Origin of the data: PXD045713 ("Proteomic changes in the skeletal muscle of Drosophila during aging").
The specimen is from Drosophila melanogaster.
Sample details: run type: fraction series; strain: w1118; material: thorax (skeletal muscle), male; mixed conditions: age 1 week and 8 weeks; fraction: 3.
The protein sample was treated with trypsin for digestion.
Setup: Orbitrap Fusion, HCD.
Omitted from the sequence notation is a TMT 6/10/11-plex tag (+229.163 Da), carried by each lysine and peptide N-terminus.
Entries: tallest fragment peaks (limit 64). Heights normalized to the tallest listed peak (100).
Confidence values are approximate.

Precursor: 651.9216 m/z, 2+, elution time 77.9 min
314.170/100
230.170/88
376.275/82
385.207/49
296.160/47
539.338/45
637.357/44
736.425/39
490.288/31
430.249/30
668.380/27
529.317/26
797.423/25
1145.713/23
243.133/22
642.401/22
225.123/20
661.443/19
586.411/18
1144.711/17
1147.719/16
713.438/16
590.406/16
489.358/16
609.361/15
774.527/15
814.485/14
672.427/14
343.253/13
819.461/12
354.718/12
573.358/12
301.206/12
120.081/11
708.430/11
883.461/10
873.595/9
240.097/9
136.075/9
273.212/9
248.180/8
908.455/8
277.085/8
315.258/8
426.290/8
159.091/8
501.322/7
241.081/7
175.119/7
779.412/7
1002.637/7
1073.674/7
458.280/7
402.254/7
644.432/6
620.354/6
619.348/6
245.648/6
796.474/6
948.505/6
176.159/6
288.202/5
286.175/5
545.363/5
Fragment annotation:
* 376.28 = y1
* 489.36 = y2
* 590.41 = y3
* 661.44 = y4
* 774.53 = y5
* 873.60 = y6
* 1002.64 = y7
* 301.21 = b1
* 430.25 = b2
* 529.32 = b3
* 642.40 = b4
* 713.44 = b5
* 814.49 = b6
* 796.47 = b6-H2O
* 273.21 = a1
* 402.25 = a2
* 501.32 = a3
* 286.18 = int(LAT)
* 230.17 = tag ion
Match: AEVLATLK
Assignment confidence: 99%
PTMs: only the fixed ones | Molecular formula: C54[13C]8H109N11[15N]2O16 | Precursor mass error: -2.9 ppm | Bonds covered: 7 of 7 | Source protein: Eukaryotic translation initiation factor 3 subunit E (eIF3e, O77410) | Position in protein: 76-83 | Taxon: Drosophila melanogaster | Residues whose order the peaks leave open: none